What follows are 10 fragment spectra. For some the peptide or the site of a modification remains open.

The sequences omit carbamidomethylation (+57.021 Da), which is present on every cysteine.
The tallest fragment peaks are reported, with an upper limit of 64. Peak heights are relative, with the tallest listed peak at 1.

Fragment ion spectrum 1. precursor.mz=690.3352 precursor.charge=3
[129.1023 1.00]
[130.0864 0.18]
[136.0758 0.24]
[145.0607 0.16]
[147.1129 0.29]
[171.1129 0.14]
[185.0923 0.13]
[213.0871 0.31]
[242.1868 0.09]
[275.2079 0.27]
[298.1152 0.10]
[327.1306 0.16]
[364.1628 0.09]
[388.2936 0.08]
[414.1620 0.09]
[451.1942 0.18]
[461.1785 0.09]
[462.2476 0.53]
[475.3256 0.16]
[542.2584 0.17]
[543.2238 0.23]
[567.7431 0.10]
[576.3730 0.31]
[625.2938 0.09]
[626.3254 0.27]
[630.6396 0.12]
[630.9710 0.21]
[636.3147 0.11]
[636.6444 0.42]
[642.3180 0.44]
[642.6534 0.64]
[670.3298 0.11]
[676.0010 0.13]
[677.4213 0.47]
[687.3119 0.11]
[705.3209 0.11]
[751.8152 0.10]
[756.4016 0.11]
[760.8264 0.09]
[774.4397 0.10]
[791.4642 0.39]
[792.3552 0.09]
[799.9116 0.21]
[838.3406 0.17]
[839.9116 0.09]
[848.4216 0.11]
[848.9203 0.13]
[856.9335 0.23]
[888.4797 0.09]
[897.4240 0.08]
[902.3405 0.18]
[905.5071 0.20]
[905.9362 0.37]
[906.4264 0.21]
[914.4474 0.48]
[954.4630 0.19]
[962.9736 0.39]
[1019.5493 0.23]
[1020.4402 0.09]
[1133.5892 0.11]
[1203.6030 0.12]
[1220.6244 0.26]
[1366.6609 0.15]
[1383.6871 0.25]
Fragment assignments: {"y1-18": 129.1023, "y1-17": 130.0864, "Y immonium": 136.0758, "y1": 147.1129, "int(PD-28)": 185.0923, "int(PD)": 213.0871, "int(LK)": 242.1868, "y2": 275.2079, "int(PDN)": 327.1306, "y3": 388.2936, "int(PDNS)": 414.1620, "y4": 475.3256, "int(PDNSK)": 542.2584, "y5": 576.3730, "y17(3+)": 642.3180, "y17(3+) 13C": 642.6534, "y6": 677.4213, "int(PDNSKY)": 705.3209, "y13(2+)": 756.4016, "y7-17": 774.4397, "y7": 791.4642, "y14(2+)": 799.9116, "y15-17(2+)": 848.4216, "y15-17(2+) 13C": 848.9203, "y15(2+)": 856.9335, "y8-17": 888.4797, "y8": 905.5071, "y16-17(2+)": 905.9362, "y16-17(2+) 13C": 906.4264, "y16(2+)": 914.4474, "y17-17(2+)": 954.4630, "y17(2+)": 962.9736, "y9": 1019.5493, "y10": 1133.5892, "y11-17": 1203.6030, "y11": 1220.6244, "y12-17": 1366.6609, "y12": 1383.6871}
Likeliest peptide: [Acetyl]-TPDNSKYSNNNNTTSLKK at M+1 - 99%
Cleavages seen: 17 of 17
Order not fixed by the main ion series: none

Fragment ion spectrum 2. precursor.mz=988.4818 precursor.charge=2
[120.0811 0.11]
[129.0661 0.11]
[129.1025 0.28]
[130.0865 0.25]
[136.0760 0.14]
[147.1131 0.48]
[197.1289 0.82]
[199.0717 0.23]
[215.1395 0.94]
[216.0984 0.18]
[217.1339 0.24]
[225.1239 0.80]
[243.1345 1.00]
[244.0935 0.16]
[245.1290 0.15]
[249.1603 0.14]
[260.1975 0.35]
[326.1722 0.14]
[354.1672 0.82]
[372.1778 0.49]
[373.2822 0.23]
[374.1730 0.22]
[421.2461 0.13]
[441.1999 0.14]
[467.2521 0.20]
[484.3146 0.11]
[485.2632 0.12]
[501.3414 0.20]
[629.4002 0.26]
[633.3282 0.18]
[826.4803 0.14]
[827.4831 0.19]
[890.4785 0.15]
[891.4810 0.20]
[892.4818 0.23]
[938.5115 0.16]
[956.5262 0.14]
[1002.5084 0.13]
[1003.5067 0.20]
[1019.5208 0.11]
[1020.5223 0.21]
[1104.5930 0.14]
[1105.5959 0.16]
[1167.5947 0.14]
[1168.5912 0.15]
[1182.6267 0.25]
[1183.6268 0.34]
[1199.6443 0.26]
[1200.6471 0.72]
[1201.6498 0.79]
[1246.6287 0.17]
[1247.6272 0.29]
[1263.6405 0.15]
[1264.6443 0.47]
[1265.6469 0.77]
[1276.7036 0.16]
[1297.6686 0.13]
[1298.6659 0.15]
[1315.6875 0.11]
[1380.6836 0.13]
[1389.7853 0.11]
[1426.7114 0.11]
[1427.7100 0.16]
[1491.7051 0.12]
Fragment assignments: {"F immonium": 120.0811, "y1-18": 129.1025, "y1-17": 130.0865, "y1": 147.1131, "a2": 215.1395, "b2-18": 225.1239, "b2": 243.1345, "y2": 260.1975, "b3-18": 354.1672, "b3": 372.1778, "y3": 373.2822, "int(PFE)": 374.1730, "b4-18": 467.2521, "y4-17": 484.3146, "b4": 485.2632, "y4": 501.3414, "y6": 629.4002, "y13": 1491.7051}
Likeliest peptide: EIELEN[Deamidated]PFENMGAQLLK - 90%
Cleavages seen: 8 of 16
Order not fixed by the main ion series: E1-I2, E5-M11, G12-A13

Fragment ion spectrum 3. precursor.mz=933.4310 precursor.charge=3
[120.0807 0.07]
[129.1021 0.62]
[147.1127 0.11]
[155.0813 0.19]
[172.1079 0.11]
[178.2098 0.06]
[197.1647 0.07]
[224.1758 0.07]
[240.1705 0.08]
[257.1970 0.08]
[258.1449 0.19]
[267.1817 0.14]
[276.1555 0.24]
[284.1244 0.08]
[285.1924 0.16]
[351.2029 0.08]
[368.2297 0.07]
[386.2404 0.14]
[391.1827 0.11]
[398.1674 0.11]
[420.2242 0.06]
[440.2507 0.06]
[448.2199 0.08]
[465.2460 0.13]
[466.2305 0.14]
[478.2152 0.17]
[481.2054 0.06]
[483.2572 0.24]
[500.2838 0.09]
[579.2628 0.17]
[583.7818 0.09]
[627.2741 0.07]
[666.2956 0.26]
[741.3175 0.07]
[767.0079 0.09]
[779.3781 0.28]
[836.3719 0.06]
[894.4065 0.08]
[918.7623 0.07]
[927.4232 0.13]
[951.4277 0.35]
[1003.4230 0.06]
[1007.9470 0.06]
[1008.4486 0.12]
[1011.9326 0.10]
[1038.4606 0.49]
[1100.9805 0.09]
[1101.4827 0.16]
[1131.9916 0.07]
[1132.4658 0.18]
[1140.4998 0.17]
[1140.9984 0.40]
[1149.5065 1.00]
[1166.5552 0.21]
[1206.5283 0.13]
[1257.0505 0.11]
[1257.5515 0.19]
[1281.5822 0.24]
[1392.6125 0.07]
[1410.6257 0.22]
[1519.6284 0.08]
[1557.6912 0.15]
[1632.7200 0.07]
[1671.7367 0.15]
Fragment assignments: -
Likeliest peptide: no confident match

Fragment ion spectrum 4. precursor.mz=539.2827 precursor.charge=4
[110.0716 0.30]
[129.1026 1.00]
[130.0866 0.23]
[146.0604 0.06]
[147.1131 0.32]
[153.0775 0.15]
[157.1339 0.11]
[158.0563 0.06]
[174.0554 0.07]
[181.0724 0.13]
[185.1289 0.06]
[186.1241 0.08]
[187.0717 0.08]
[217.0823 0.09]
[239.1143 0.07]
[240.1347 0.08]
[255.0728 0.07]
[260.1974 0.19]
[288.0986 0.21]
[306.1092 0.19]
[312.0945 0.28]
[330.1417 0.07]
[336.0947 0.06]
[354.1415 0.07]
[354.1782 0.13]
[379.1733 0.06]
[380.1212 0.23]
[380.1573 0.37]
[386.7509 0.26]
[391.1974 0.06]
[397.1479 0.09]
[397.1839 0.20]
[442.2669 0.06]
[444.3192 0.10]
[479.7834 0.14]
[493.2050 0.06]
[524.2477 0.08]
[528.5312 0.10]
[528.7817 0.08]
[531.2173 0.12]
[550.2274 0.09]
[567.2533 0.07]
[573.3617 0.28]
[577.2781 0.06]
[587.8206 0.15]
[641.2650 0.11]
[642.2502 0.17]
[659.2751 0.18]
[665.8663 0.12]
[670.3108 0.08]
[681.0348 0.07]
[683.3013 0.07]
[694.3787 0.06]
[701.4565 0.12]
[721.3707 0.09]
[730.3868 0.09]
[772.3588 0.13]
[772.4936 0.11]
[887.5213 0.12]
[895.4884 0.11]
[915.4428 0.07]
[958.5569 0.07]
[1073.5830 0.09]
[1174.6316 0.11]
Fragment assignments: {"H immonium": 110.0716, "y1-18": 129.1026, "y1-17": 130.0866, "y1": 147.1131, "y2": 260.1974, "y7(2+)": 386.7509, "int(KEAI)": 442.2669, "y4": 444.3192, "y9(2+)": 479.7834, "y10-17(2+)": 528.7817, "y5": 573.3617, "y11(2+)": 587.8206, "y13(2+)": 665.8663, "y6": 701.4565, "y14(2+)": 730.3868, "y7": 772.4936, "y8": 887.5213, "y9": 958.5569, "y10": 1073.5830, "y11": 1174.6316}
Likeliest peptide: [Acetyl]-HTDLGKEGVTDADAKEAILK at M+1 - 98%
Cleavages seen: 12 of 19
Order not fixed by the main ion series: H1-K6, G8-V9, A17-I18

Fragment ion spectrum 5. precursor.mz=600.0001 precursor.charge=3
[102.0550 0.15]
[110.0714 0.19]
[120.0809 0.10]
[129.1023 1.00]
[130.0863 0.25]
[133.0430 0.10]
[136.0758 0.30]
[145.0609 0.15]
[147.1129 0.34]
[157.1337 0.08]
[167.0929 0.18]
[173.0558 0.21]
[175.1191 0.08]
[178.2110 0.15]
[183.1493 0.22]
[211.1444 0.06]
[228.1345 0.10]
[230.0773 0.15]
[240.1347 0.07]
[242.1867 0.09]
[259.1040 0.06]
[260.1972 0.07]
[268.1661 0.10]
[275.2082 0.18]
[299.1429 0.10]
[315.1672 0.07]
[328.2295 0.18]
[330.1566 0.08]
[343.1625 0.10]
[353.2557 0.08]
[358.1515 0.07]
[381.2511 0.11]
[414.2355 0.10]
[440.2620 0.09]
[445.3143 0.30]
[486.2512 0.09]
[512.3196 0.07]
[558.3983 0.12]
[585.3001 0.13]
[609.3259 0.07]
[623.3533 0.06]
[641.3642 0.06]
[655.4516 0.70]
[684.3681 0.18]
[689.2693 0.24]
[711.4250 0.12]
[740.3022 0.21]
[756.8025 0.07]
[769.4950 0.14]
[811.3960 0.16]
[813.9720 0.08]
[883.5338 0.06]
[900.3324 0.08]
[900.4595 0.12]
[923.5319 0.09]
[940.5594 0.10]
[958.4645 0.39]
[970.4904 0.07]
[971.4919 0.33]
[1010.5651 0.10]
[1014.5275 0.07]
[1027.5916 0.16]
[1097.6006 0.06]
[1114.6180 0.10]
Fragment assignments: {"E immonium": 102.0550, "y1-18": 129.1023, "y1-17": 130.0863, "y1": 147.1129, "int(PIG)": 268.1661, "y2": 275.2082, "y6(2+)": 328.2295, "int(PIGI)": 381.2511, "int(GLKN[Deamidated])": 414.2355, "y4": 445.3143, "y5": 558.3983, "b5": 585.3001, "y6": 655.4516, "b6": 684.3681, "y16(2+)": 813.9720, "y9-17": 923.5319, "y9": 940.5594, "y10-17": 1010.5651, "y10": 1027.5916, "y11-17": 1097.6006, "y11": 1114.6180}
Likeliest peptide: [Acetyl]-EGLKN[Deamidated]VSSGIN[Deamidated]PIGIKK - 90%
Cleavages seen: 10 of 16
Order not fixed by the main ion series: G2-N5, G9-N11, G14-I15

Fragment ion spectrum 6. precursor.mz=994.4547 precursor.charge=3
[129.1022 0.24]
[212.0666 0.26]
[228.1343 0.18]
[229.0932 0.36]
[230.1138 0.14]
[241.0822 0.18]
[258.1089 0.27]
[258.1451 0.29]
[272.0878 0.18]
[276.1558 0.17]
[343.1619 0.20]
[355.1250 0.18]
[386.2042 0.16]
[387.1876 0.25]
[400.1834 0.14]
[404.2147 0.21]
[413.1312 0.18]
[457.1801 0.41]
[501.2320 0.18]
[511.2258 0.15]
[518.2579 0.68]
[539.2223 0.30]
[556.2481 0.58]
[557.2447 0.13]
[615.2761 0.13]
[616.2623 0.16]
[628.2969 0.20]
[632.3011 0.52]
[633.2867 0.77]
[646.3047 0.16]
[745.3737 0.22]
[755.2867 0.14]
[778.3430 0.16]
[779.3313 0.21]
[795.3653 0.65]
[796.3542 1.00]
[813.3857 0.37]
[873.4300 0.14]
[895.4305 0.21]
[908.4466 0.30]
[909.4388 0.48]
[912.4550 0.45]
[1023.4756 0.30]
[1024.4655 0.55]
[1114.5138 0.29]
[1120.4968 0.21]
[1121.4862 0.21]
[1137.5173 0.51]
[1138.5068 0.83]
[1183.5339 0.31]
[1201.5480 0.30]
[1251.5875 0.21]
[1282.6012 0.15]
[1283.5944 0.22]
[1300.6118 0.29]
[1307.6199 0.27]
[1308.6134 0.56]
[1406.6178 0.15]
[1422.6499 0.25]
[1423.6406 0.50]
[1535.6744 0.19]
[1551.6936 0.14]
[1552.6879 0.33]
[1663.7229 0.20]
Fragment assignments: -
Likeliest peptide: no confident match

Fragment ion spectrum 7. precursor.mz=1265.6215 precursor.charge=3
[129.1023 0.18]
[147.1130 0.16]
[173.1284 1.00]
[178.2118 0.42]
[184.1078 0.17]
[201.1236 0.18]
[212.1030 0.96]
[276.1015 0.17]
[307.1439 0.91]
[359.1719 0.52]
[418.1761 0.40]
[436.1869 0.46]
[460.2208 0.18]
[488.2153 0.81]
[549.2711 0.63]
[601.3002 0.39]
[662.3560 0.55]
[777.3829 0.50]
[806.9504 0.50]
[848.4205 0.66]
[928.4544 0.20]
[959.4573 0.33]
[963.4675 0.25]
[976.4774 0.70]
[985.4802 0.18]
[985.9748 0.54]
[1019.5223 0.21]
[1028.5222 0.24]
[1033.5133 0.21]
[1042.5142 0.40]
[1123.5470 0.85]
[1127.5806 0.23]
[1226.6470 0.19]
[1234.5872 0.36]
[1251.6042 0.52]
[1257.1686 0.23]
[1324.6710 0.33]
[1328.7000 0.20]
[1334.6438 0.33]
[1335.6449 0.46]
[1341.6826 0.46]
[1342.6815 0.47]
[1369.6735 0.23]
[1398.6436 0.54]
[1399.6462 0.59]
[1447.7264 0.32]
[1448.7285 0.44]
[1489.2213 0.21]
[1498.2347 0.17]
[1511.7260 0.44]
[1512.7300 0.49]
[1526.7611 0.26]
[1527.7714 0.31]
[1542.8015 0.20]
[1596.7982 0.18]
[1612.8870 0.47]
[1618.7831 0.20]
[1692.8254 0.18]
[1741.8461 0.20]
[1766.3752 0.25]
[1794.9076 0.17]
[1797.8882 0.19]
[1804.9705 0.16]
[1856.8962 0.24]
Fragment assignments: {"y1-18": 129.1023, "y1": 147.1130, "a2": 173.1284, "b2": 201.1236, "int(M[Oxidation]Q)": 276.1015, "y2": 307.1439, "y3-18": 418.1761, "y3": 436.1869, "y4": 549.2711, "y5": 662.3560, "y6": 777.3829, "y7": 848.4205, "y8-17": 959.4573, "b18-17(2+)": 963.4675, "y8": 976.4774, "y9": 1123.5470, "y10-17": 1234.5872, "y10": 1251.6042, "y11-64": 1334.6438, "y11-64 13C": 1335.6449, "y11": 1398.6436, "y11 13C": 1399.6462, "y12-64": 1447.7264, "y12-64 13C": 1448.7285, "y12": 1511.7260, "y12 13C": 1512.7300}
Likeliest peptide: SIPN[Deamidated]FEIQELRVDGGASQNNLLM[Oxidation]QFQADLLECK - 35%; SIPNFEIQ[Deamidated]ELRVDGGASQNNLLM[Oxidation]QFQADLLECK - 25%; SIPNFEIQELRVDGGASQNN[Deamidated]LLM[Oxidation]QFQADLLECK - 15%; SIPNFEIQELRVDGGASQNNLLM[Oxidation]QFQADLLECK at M+1 - 10%

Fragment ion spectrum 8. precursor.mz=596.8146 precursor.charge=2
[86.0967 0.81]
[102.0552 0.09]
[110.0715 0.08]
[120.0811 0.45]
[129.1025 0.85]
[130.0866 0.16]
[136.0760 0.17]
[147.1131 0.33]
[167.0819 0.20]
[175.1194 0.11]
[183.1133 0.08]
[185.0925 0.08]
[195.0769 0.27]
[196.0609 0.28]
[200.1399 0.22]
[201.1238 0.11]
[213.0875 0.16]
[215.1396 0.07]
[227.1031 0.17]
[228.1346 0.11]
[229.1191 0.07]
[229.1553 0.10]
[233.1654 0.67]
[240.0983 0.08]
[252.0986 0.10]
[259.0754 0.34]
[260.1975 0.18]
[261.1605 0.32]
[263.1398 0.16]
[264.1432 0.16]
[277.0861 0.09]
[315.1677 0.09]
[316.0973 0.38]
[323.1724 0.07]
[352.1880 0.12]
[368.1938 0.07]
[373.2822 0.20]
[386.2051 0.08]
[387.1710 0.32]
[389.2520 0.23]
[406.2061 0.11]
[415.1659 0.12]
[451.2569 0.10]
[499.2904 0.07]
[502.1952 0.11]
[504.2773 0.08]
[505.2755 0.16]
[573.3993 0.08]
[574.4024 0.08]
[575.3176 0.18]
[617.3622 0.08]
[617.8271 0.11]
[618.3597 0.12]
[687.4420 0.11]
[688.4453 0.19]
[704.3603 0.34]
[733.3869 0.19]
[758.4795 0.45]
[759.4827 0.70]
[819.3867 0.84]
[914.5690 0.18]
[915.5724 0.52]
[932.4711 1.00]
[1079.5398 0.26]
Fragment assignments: -
Likeliest peptide: unidentified

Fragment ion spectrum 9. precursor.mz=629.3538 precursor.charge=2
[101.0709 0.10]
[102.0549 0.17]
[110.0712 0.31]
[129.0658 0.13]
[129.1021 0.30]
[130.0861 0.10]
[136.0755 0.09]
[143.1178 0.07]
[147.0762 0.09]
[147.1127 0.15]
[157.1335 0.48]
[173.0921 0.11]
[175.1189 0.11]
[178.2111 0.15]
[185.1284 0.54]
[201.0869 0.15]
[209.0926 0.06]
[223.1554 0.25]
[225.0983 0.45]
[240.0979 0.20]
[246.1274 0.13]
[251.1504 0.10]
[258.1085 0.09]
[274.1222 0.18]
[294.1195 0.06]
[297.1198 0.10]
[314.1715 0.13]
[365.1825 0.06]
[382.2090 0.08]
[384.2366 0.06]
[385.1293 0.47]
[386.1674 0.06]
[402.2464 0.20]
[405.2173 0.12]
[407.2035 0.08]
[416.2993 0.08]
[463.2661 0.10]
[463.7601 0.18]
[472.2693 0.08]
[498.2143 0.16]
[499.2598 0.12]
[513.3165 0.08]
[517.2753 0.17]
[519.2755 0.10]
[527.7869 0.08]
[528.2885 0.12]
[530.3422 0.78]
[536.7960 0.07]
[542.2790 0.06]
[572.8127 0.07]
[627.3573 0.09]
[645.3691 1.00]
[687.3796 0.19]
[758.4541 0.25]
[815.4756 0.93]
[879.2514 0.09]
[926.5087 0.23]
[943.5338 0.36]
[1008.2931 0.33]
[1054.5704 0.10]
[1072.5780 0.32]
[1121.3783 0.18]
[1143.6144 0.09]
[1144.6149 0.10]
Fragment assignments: {"Q immonium": 101.0709, "E immonium": 102.0549, "y1-18": 129.1021, "y1-17": 130.0861, "y1": 147.1127, "a2": 157.1335, "int(AE-28)": 173.0921, "b2": 185.1284, "int(AE)": 201.0869, "int(EQ-18)": 240.0979, "int(EQ)": 258.1085, "b3": 314.1715, "int(NLR)": 384.2366, "int(AEQG)": 386.1674, "y3": 416.2993, "y8-17(2+)": 463.7601, "y8(2+)": 472.2693, "int(N[Deamidated]NLR)": 499.2598, "y4-17": 513.3165, "y9-18(2+)": 527.7869, "y9-18(2+) 13C": 528.2885, "y4": 530.3422, "y9(2+)": 536.7960, "y5": 645.3691, "y6": 758.4541, "y7": 815.4756, "y8-17": 926.5087, "y8": 943.5338, "y9-18": 1054.5704, "y9": 1072.5780, "y10": 1143.6144, "y10 13C": 1144.6149}
Likeliest peptide: LAEQGIN[Deamidated]NLRK at M+1 - 99%
Cleavages seen: 9 of 10
Order not fixed by the main ion series: L9-R10

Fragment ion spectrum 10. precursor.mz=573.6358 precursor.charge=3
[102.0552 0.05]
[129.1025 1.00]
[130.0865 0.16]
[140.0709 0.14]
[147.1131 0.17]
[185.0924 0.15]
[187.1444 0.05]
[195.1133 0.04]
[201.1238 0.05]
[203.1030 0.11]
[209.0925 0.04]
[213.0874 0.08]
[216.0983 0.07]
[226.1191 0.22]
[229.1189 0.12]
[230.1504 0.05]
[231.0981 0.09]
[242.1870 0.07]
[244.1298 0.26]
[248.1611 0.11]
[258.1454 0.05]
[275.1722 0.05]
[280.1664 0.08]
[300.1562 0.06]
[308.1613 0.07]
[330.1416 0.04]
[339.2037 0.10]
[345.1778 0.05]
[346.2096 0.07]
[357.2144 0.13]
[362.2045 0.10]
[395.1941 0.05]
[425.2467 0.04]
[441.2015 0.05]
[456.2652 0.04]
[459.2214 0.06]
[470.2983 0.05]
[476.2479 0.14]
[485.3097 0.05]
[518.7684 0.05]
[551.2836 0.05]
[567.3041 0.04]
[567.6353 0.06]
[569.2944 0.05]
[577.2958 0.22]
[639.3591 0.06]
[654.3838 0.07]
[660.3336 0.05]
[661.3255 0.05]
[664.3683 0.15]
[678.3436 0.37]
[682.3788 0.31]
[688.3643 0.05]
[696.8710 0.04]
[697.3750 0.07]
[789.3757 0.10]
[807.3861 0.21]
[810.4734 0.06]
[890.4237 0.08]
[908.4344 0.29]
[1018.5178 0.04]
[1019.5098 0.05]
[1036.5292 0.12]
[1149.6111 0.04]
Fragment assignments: {"E immonium": 102.0552, "y1-18": 129.1025, "y1-17": 130.0865, "y1": 147.1131, "a2": 185.0924, "int(LD-28)": 201.1238, "int(TT)": 203.1030, "b2": 213.0874, "int(TN)": 216.0983, "int(LD)": 229.1189, "y2-18": 230.1504, "int(TE)": 231.0981, "int(KI)": 242.1870, "int(DK)": 244.1298, "y2": 248.1611, "b3-18": 308.1613, "int(TNN)": 330.1416, "y3-17": 345.1778, "int(LDK)": 357.2144, "y3": 362.2045, "y7-18(2+)": 395.1941, "b4": 441.2015, "b8(2+)": 456.2652, "y4-17": 459.2214, "int(LDKI)": 470.2983, "y4": 476.2479, "int(DKIK)": 485.3097, "y9(2+)": 518.7684, "b5-18": 551.2836, "parent-18(3+)": 567.3041, "parent-17(3+)": 567.6353, "b5": 569.2944, "y5": 577.2958, "y11(2+)": 639.3591, "a6": 654.3838, "y6-18": 660.3336, "y6-18 13C": 661.3255, "b6-18": 664.3683, "y6": 678.3436, "b6": 682.3788, "y12-17(2+)": 688.3643, "y12(2+)": 696.8710, "y12(2+) 13C": 697.3750, "y7-18": 789.3757, "y7": 807.3861, "b7": 810.4734, "y8-18": 890.4237, "y8": 908.4344, "y9-18": 1018.5178, "y9-17": 1019.5098, "y9": 1036.5292, "y10": 1149.6111}
Likeliest peptide: [Glu->pyro-Glu]-ETLDKIKTETTNNTK at M+1 - 90%
Cleavages seen: 13 of 14
Order not fixed by the main ion series: E1-T2

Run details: Derived from Borreliella burgdorferi. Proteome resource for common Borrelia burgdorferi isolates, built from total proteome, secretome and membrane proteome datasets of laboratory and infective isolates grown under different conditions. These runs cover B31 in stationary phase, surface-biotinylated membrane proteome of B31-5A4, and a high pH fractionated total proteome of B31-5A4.